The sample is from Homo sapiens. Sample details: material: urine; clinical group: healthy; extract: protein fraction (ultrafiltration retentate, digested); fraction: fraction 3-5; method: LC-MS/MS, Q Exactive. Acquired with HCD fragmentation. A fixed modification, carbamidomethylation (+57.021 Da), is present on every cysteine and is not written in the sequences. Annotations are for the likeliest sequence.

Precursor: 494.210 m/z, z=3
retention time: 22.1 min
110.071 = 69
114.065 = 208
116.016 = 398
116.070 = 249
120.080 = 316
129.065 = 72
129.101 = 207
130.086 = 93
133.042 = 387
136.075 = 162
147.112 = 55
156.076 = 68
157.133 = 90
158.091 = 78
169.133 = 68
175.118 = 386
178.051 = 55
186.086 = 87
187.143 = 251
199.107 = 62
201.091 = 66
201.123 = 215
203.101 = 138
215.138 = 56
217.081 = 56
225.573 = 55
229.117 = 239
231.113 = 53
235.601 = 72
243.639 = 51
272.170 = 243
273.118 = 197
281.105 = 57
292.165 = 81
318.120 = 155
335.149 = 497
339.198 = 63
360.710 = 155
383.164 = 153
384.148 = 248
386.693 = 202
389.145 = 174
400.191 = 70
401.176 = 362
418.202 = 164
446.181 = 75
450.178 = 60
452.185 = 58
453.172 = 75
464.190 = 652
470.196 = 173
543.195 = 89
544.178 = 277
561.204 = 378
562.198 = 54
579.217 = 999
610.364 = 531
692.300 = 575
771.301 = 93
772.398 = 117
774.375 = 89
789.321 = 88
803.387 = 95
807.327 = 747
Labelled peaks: 175.118 y1 +R; 335.149 y2 +C; 464.190 y3 +E; 579.217 y4 +D; 692.300 y5 +I; 807.327 y6 +D; 273.118 b3 +QSG; 401.176 b4 +Q; 561.204 b5 +C; 789.321 b7 +LD; 158.091 y1-NH3; 318.120 y2-NH3; 446.181 y3-H2O; 281.105 y4-H2O^2; 383.164 b4-H2O; 384.148 b4-NH3; 543.195 b5-H2O; 544.178 b5-NH3; 771.301 b7-H2O; 186.086 GQ internal; 201.123 LD-CO internal; 229.117 LD internal; 389.145 CLD internal; 133.042 immonium C(cam)
Putative peptide: QSGQCLDIDECR - 0.99
Modifications: only the fixed ones
Theoretical neutral mass: 1479.6082 Da
Explained intensity: 58%
Protein: Fibulin-5 (FBLN5, Q9UBX5)
Protein positions: 36-47
Observed mass: 1479.608 Da
Order not shown by the fragments: Q1-G3